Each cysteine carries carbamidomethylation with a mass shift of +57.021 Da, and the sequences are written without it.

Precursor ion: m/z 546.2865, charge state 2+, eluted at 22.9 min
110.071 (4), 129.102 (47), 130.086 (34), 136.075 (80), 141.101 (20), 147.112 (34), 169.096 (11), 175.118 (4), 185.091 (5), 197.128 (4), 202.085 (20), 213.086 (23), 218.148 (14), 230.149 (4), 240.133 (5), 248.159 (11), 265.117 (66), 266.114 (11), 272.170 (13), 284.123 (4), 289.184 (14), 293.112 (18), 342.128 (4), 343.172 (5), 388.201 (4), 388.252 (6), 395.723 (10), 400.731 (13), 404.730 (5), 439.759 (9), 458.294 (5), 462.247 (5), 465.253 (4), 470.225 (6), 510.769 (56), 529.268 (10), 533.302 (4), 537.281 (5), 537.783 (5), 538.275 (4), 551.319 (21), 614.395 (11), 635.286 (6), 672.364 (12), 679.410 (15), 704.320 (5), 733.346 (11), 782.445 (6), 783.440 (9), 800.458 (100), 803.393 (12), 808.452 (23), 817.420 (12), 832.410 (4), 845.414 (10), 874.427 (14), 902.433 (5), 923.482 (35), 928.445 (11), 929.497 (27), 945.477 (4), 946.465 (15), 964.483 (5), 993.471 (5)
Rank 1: APDEKYVAAK (firm)
Mods: none | Theoretical neutral mass: 1090.5659 Da | Mass error: -6.8 ppm | Intensity explained: 54% | Source protein: Prolyl endopeptidase-like (PREPL, Q4J6C6) | Protein positions: 164-173 | Order not fixed by the main ion series: none
Fragment assignments: 129.10 = y1-18 | 130.09 = y1-17 | 136.08 = imm(Y) | 141.10 = a2 | 147.11 = y1 | 169.10 = b2 | 185.09 = int. PD-28 | 213.09 = int. PD | 218.15 = y2 | 266.11 = b3-18 | 284.12 = b3 | 289.18 = y3 | 342.13 = int. PDE | 388.25 = y4 | 395.72 = y7-18^2 | 404.73 = y7^2 | 462.25 = y8^2 | 470.23 = int. PDEK | 510.77 = y9^2 | 537.28 = precursor-18^2 | 537.78 = precursor-17^2 | 551.32 = y5 | 679.41 = y6 | 704.32 = b6 | 803.39 = b7 | 808.45 = y7 | 874.43 = b8 | 923.48 = y8 | 928.45 = b9-17

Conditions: Sampled organism(s): Homo sapiens. The fragmentation method was HCD.